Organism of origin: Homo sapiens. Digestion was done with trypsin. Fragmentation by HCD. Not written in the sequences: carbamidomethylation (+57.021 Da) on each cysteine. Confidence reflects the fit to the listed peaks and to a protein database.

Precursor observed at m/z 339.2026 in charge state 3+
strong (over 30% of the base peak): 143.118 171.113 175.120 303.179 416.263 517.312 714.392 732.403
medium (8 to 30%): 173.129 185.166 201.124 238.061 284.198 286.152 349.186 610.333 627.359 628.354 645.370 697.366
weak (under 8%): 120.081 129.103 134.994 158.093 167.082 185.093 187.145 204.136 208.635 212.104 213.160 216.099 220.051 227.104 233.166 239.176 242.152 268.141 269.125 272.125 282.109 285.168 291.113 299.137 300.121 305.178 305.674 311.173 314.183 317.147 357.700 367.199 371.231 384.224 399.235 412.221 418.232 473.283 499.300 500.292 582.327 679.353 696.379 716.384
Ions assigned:
- a2, 143.118
- y1-NH3, 158.093
- b2, 171.113
- int IS-CO, 173.129
- y1, 175.120
- int VI-CO, 185.166
- int IS, 201.124
- y3++, 208.635
- int VI, 213.160
- int SQ, 216.099
- int LQ, 242.152
- b3, 284.198
- y2-H2O, 285.168
- y2-NH3, 286.152
- int SQT-H2O, 299.137
- y2, 303.179
- y5-H2O++, 314.183
- int SQT, 317.147
- y6-H2O++, 357.700
- b4, 371.231
- y3-NH3, 399.235
- y3, 416.263
- y4-H2O, 499.300
- y4, 517.312
- b6-H2O, 582.327
- y5-H2O, 627.359
- y5, 645.370
- y6-H2O, 714.392
- y6, 732.403
Plausible peptides: {"AVISQTLQR": "99%"}
PTMs: none
Calculated monoisotopic mass: 1014.5822 Da
Precursor mass error: +3.7 ppm
Protein's organism: Homo sapiens
Order not fixed by the main ion series: A1-V2